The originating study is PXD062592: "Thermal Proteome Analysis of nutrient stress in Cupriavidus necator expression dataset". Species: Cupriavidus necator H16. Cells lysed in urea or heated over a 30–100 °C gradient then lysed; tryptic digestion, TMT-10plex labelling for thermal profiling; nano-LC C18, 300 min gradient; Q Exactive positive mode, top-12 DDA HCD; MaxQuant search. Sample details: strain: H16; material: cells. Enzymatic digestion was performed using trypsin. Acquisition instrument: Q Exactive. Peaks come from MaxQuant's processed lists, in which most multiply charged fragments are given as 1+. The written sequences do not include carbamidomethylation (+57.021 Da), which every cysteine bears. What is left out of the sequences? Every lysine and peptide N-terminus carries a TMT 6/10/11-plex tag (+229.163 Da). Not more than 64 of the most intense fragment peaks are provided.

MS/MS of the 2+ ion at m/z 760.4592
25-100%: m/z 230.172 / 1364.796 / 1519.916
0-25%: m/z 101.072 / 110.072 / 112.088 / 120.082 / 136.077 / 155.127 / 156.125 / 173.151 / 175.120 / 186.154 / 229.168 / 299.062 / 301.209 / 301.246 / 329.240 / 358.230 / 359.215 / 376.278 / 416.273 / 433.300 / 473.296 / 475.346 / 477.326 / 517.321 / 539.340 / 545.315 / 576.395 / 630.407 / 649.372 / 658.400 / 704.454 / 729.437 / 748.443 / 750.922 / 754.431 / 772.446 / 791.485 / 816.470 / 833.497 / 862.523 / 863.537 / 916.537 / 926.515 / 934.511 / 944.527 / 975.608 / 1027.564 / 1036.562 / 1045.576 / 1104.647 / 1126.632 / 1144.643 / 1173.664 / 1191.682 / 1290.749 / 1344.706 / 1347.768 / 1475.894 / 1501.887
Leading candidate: VSELASQTVK [high]
PTMs: only the fixed ones; Molecular formula: C61[13C]8H120N14[15N]2O21; Precursor error: +1.0 ppm; Matched intensity: 75%; Backbone bonds with an ion: 9 of 9; Observed mass: 1518.904 Da
Annotated peaks:
mz,ion
101.072,imm(Q)
230.172,whole tag
301.246,a1
329.240,b1
376.278,y1
416.273,b2
475.346,y2
517.321,a3
545.315,b3
576.395,y3
630.407,a4
658.400,b4
704.454,y4
729.437,b5
791.485,y5
816.470,b6
862.523,y6
916.537,a7
926.515,b7-H2O
944.527,b7
975.608,y7
1027.564,b8-H2O
1045.576,b8
1104.647,y8
1126.632,b9-H2O
1144.643,b9
1173.664,y9-H2O
1191.682,y9
1519.916,p